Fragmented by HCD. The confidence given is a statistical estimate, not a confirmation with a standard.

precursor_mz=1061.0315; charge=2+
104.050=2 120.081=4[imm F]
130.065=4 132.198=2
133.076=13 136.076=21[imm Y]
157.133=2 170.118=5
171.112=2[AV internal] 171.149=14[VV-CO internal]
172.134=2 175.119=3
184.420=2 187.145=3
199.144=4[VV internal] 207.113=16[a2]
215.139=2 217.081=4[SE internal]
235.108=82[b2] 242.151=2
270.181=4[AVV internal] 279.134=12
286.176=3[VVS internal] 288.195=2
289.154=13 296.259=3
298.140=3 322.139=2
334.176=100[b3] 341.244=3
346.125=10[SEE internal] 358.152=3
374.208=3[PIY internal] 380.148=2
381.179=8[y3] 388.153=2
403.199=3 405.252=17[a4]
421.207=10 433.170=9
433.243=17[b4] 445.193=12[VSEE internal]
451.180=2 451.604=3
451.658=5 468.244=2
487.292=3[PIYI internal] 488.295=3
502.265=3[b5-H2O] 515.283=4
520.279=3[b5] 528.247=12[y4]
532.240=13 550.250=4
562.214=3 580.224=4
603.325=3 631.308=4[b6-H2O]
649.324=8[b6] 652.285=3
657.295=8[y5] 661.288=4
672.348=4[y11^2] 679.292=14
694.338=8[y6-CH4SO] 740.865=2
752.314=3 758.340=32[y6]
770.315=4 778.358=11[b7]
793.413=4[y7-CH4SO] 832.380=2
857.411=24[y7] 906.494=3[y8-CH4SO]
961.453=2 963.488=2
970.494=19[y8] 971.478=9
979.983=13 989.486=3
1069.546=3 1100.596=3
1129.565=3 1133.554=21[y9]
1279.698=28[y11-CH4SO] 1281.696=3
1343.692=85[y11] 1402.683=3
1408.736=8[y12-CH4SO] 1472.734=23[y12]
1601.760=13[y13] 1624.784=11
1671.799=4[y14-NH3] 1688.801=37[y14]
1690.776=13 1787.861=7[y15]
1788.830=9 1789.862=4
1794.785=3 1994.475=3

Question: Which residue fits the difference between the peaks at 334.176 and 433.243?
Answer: Subtraction gives 99.067, which matches the residue mass of valine (V) (99.068).

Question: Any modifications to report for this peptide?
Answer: Yes - oxidation on M16.

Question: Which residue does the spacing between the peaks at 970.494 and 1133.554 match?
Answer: The gap comes to 163.060. The residue that fits is tyrosine (Y), residue mass 163.063.

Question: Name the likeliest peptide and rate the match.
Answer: YAVVSEEPIYIVTEFM[Oxidation]SK (prob. 99%)

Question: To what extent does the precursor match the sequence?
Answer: By calculation the m/z is 1061.0267, which means an error of +4.6 ppm.

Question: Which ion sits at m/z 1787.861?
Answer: The peak at m/z 1787.861 is assigned to y15, which represents the last 15 residues (VSEEPIYIVTEFMSK), charge 1+.

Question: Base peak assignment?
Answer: Peak m/z 334.176 -> b3: the first 3 residues (YAV), charge 1+.